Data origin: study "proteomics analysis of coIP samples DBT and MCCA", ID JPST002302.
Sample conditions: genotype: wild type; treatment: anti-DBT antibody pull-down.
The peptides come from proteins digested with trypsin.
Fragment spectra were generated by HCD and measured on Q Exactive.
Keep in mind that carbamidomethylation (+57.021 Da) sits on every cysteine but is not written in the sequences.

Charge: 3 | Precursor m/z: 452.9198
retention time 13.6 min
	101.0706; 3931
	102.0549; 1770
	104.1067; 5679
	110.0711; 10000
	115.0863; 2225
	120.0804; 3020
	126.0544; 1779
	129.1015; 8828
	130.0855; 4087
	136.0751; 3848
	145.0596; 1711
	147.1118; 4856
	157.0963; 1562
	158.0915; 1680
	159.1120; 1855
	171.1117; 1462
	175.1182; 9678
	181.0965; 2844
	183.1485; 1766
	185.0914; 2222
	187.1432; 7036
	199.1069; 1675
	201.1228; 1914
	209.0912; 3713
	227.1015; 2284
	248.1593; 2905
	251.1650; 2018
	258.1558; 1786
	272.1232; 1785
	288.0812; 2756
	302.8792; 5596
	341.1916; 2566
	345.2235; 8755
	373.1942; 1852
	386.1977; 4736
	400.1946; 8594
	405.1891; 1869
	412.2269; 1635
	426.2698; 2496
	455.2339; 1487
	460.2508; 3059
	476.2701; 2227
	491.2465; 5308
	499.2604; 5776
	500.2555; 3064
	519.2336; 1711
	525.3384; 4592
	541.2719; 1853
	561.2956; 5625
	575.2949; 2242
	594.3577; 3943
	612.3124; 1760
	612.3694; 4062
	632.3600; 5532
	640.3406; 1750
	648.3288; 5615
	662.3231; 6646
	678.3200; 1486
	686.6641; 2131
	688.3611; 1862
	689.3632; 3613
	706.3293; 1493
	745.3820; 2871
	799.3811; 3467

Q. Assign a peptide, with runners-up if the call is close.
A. KPLSVSPSTDGLR
ID confidence: 99%

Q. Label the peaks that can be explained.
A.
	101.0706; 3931 unassigned
	102.0549; 1770 unassigned
	104.1067; 5679 unassigned
	110.0711; 10000 unassigned
	115.0863; 2225 unassigned
	120.0804; 3020 unassigned
	126.0544; 1779 unassigned
	129.1015; 8828 unassigned
	130.0855; 4087 unassigned
	136.0751; 3848 unassigned
	145.0596; 1711 unassigned
	147.1118; 4856 unassigned
	157.0963; 1562 unassigned
	158.0915; 1680 y1-NH3
	159.1120; 1855 unassigned
	171.1117; 1462 unassigned
	175.1182; 9678 y1
	181.0965; 2844 unassigned
	183.1485; 1766 unassigned
	185.0914; 2222 unassigned
	187.1432; 7036 unassigned
	199.1069; 1675 unassigned
	201.1228; 1914 unassigned
	209.0912; 3713 unassigned
	227.1015; 2284 unassigned
	248.1593; 2905 unassigned
	251.1650; 2018 unassigned
	258.1558; 1786 unassigned
	272.1232; 1785 int(SPS)
	288.0812; 2756 unassigned
	302.8792; 5596 unassigned
	341.1916; 2566 unassigned
	345.2235; 8755 y3
	373.1942; 1852 y7 2+
	386.1977; 4736 unassigned
	400.1946; 8594 unassigned
	405.1891; 1869 unassigned
	412.2269; 1635 unassigned
	426.2698; 2496 b4
	455.2339; 1487 unassigned
	460.2508; 3059 y4
	476.2701; 2227 unassigned
	491.2465; 5308 unassigned
	499.2604; 5776 unassigned
	500.2555; 3064 unassigned
	519.2336; 1711 unassigned
	525.3384; 4592 b5
	541.2719; 1853 unassigned
	561.2956; 5625 y5
	575.2949; 2242 unassigned
	594.3577; 3943 b6-H2O
	612.3124; 1760 unassigned
	612.3694; 4062 b6
	632.3600; 5532 unassigned
	640.3406; 1750 unassigned
	648.3288; 5615 y6
	662.3231; 6646 unassigned
	678.3200; 1486 unassigned
	686.6641; 2131 unassigned
	688.3611; 1862 unassigned
	689.3632; 3613 unassigned
	706.3293; 1493 unassigned
	745.3820; 2871 y7
	799.3811; 3467 unassigned

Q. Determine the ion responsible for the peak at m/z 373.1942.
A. Ion: y7 2+. m/z: 373.1942. Corresponds to the last 7 residues (PSTDGLR), charge 2+.

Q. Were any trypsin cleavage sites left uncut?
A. No missed cleavages.

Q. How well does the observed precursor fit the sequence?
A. The deviation from the calculated m/z of 452.9209 is -2.4 ppm.